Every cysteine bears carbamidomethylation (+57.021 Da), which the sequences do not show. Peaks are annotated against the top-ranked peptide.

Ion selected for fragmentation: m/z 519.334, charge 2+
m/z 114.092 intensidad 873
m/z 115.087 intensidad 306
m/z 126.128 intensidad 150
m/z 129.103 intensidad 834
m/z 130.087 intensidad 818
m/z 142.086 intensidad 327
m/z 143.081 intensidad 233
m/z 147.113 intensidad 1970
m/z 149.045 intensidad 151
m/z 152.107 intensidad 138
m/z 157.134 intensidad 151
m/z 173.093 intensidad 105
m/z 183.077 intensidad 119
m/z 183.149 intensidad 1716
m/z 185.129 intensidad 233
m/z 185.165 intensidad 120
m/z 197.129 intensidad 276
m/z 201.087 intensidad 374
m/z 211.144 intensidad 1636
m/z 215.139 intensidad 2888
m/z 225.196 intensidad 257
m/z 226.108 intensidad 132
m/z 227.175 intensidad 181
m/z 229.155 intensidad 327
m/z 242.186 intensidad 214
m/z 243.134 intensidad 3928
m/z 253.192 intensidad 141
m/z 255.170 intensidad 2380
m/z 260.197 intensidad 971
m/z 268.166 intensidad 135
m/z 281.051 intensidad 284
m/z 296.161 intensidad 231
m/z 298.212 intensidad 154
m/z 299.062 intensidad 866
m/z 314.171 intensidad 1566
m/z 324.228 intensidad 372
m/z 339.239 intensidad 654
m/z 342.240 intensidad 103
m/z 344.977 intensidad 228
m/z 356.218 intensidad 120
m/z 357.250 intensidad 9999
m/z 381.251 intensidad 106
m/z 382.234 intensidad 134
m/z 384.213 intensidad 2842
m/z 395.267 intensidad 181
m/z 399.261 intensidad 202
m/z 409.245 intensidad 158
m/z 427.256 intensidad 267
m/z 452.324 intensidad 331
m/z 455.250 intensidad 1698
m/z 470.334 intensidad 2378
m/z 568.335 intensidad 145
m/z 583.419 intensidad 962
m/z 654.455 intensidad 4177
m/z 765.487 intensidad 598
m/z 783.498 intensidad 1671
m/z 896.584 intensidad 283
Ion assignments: y1 +K at 147.113 | y2 +L at 260.197 | y3 +P at 357.250 | y4 +L at 470.334 | y5 +L at 583.419 | y6 +A at 654.455 | y7 +E at 783.498 | y8 +L at 896.584 | b1 +(ac)-V at 142.086 | b2 +L at 255.170 | b3 +E at 384.213 | b4 +A at 455.250 | b5 +L at 568.335 | y1-H2O at 129.103 | y1-NH3 at 130.087 | y2-H2O at 242.186 | y3-H2O at 339.239 | y4-H2O at 452.324 | y7-H2O at 765.487 | a1 at 114.092 | a2 at 227.175 | a3 at 356.218 | a4 at 427.256 | internal AL-CO at 157.134 | internal EA-CO at 173.093 | internal EA-H2O at 183.077 | internal LP-CO at 183.149 | internal AL at 185.129 | internal EA at 201.087 | internal LP at 211.144 | internal LE-CO at 215.139 | internal LE at 243.134 | internal LEA-H2O at 296.161 | internal ALL at 298.212 | internal LEA at 314.171 | internal LLP at 324.228 | internal ALLP at 395.267
Suggested sequence: (ac)-VLEALLPLK (confidence 99%)
Molecular formula: C50H88N10O13 | Calculated mass: 1036.6532 Da | Bonds covered: 8 of 8 | Protein match: Fatty acid synthase (FASN, P49327) | Neutral mass: 1036.653 Da | Residues the ladder does not order: none

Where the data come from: Material from Homo sapiens was analysed. For digestion, trypsin was used. The fragmentation method was HCD.